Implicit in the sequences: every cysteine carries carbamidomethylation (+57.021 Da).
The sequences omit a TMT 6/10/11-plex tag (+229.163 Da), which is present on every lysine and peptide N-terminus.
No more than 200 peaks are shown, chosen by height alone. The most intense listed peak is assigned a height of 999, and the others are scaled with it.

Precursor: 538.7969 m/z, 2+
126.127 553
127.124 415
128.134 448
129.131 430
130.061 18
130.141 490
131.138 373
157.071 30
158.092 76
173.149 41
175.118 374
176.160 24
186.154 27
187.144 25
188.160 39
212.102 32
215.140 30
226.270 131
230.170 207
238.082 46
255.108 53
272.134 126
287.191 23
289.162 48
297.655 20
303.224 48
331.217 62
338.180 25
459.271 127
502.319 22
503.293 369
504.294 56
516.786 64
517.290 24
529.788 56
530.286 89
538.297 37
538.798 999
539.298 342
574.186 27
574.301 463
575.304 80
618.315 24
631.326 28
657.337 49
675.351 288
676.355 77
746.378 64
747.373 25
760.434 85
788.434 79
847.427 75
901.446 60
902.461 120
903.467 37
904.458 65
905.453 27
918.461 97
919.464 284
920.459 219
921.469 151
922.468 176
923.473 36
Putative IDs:
- TQDTINR (99%)
Modifications: only the fixed ones; Chemical formula: C41[13C]4H78N13[15N]O16; Monoisotopic mass: 1075.5825 Da; Mass error: -3.0 ppm; Share of listed intensity explained: 77%; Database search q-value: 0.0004; From protein: DDRGK domain-containing protein 1 (DDRGK1, Q96HY6); Precursor neutral mass: 1075.579 Da; Order not fixed by the main ion series: none
Peak identities: 126.127 (reporter ion) | 127.124 (reporter ion) | 128.134 (reporter ion) | 129.131 (reporter ion) | 130.141 (reporter ion) | 131.138 (reporter ion) | 158.092 (y1-NH3) | 175.118 (y1) | 187.144 (internal TI-CO) | 215.140 (internal TI) | 230.170 (tag ion) | 272.134 (y2-NH3) | 289.162 (y2) | 303.224 (a1) | 331.217 (b1) | 459.271 (b2) | 503.293 (y4) | 504.294 (y4 isotope) | 529.788 (prec-H2O 2+) | 530.286 (prec-NH3 2+) | 538.798 (prec 2+) | 539.298 (prec 2+ isotope) | 574.301 (b3) | 575.304 (b3 isotope) | 618.315 (y5) | 657.337 (b4-H2O) | 675.351 (b4) | 676.355 (b4 isotope) | 746.378 (y6) | 760.434 (a5) | 788.434 (b5)

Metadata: The analysed material came from Homo sapiens. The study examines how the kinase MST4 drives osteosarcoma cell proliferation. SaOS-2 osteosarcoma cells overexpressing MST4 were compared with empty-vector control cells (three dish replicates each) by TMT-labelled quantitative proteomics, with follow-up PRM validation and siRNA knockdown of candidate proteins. Recorded for this sample: strain: SaOS-2; material: osteosarcoma cells; tmt mix: MST4 overexpression and empty vector control, three replicates each. Peptides were generated by digestion with trypsin. Recorded with HCD fragmentation (instrument: Orbitrap Fusion).